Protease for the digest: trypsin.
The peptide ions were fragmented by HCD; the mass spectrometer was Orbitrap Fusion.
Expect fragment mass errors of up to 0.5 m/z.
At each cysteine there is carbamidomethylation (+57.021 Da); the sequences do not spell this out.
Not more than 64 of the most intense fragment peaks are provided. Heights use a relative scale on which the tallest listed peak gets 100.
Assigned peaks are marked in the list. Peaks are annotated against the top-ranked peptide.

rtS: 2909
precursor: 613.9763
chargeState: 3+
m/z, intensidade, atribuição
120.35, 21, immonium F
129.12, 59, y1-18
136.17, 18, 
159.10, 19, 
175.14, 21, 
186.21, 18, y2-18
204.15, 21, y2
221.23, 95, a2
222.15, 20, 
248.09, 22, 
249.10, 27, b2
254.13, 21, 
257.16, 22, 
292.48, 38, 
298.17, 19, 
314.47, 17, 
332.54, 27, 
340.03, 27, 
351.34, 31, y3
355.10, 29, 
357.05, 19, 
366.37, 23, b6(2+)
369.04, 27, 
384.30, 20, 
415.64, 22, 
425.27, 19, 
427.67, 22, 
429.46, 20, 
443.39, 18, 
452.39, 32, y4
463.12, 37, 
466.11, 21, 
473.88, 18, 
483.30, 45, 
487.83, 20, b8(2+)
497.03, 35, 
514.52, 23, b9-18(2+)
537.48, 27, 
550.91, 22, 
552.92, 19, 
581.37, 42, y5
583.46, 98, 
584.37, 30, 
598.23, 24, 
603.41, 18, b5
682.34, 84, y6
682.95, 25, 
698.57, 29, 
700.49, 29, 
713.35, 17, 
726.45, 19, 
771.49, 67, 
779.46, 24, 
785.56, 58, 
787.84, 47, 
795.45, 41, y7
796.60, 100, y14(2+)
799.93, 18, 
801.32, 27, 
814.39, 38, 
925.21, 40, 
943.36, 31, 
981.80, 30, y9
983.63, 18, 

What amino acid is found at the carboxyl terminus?
Lysine, i.e. K.

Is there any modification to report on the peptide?
Negative.

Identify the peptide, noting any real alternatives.
- TFKPEQQDALTETFGK, 99%